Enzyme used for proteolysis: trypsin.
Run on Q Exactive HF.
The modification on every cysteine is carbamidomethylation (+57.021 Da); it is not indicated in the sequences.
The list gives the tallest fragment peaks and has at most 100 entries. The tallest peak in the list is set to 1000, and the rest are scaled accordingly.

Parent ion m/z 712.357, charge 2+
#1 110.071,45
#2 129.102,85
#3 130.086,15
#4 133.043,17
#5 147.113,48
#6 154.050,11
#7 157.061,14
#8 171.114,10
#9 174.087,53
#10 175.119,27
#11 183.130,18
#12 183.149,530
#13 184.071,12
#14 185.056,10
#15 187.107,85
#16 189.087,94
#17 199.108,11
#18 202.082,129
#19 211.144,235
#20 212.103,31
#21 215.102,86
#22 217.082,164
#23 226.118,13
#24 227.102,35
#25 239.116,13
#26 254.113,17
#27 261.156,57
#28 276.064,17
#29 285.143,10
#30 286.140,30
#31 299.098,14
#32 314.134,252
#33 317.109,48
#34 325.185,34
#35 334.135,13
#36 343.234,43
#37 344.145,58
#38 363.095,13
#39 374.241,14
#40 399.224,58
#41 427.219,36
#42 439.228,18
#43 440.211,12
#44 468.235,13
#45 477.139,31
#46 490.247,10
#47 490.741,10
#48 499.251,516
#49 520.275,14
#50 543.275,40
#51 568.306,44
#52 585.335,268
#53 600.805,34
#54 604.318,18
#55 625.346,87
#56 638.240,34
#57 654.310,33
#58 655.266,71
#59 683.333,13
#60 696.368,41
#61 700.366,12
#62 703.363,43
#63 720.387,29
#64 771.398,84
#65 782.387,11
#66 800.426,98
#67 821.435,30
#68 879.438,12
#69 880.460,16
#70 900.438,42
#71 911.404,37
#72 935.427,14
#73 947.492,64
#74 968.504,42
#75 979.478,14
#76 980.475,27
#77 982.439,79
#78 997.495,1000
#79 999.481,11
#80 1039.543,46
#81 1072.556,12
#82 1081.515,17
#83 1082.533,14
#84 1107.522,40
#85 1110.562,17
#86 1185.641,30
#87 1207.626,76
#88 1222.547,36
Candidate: SQ[Deamidated]PIPAENNEPVK
Posterior probability: 0.98
Modified residues: deamidation on Q2
Molecular formula: C61H98N16O23
Calculated monoisotopic mass: 1422.6991 Da
Intensity explained: 61%
Bonds covered: 7 of 12
Residues whose order the peaks leave open: S1-Q2, A6-E7, N8-E10, P11-V12
Annotated peaks: 997.495 is y9; 183.149 is internal PI-CO; 499.251 is y9 2+; 314.134 is b3; 211.144 is internal PI; 217.082 is b2; 189.087 is a2; 129.102 is y1-H2O; 1207.626 is y11; 655.266 is internal PAENNE; 399.224 is a4; 147.113 is y1; 568.306 is y5-H2O; 343.234 is y3; 900.438 is y8; 427.219 is b4; 227.102 is internal Q[Deamidated]P; 286.140 is a3; 980.475 is y9-NH3; 604.318 is y11 2+; 130.086 is y1-NH3; 979.478 is y9-H2O; 683.333 is y6-NH3; 440.211 is internal NEPV; 700.366 is y6; 199.108 is internal Q[Deamidated]P-CO; 490.247 is y9-H2O 2+; 490.741 is y9-NH3 2+